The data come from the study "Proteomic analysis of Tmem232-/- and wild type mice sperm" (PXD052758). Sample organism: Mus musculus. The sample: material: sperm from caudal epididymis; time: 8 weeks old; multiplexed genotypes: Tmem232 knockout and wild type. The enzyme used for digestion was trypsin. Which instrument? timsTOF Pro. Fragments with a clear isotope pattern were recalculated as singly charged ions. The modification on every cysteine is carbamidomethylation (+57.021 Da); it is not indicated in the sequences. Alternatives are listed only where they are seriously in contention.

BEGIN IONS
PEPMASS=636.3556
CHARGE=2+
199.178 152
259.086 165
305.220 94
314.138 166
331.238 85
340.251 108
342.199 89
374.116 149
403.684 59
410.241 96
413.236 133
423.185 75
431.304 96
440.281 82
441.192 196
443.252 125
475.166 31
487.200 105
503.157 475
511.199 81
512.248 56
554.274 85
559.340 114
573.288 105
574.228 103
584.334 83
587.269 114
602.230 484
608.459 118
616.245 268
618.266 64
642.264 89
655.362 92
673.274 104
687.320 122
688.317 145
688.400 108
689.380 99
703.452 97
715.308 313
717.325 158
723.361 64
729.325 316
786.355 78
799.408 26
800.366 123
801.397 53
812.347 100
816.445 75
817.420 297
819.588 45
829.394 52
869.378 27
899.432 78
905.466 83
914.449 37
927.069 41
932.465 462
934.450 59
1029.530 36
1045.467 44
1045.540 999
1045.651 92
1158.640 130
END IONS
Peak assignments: y9 1045.540 | y8 932.465 | y7 817.420 | a2 199.178 | y10 1158.640 | y5 559.340 | y6 688.400 | y3 331.238 | b5 584.334 | y8-H2O 914.449 | y7-H2O 799.408
Sequence: LLLDEEEVLAK (confidence 99%)
Theoretical neutral mass: 1270.7020 Da | Error: -4.2 ppm | Backbone bonds with an ion: 7 of 10 | Protein match: Tripartite motif-containing protein 14 (Trim14, Q8BVW3) | Protein positions: 118-128 | Organism: Mus musculus | Neutral mass: 1270.697 Da